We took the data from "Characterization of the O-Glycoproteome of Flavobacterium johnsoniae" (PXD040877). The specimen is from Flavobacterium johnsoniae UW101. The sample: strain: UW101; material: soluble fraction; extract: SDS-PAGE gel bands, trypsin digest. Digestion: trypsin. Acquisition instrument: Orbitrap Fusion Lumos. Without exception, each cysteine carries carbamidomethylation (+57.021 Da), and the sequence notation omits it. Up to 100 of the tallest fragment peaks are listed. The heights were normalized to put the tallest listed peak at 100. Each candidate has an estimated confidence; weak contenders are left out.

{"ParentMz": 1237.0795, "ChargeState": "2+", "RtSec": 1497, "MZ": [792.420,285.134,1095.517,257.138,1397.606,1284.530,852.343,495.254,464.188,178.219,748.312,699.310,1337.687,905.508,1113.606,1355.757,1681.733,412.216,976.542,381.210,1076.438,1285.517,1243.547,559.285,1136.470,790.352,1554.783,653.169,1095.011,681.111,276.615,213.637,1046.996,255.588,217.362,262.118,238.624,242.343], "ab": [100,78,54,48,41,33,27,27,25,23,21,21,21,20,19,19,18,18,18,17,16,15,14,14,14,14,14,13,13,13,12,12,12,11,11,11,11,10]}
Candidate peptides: {"HFPGHGDTATDSHHALPTVNFSK": "probable, 90%"}
PTMs: none; Molecular formula: C109H157N33O34; Monoisotopic mass: 2472.1571 Da; Share of listed intensity explained: 55%; Backbone bonds with an ion: 9 of 22; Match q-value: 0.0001; Source protein: beta-N-acetylhexosaminidase (Fjoh_4819, A5FAE4)
Peak annotations: 257.138 a2, 262.118 internal NF, 285.134 b2, 381.210 y3, 412.216 internal PTVN, 464.188 internal PGHGD, 495.254 y4, 559.285 internal PTVNF, 748.312 b7, 792.420 y7, 905.508 y8, 976.542 y9, 1095.011 y21^2+, 1113.606 y10, 1136.470 b11, 1337.687 y12, 1681.733 b16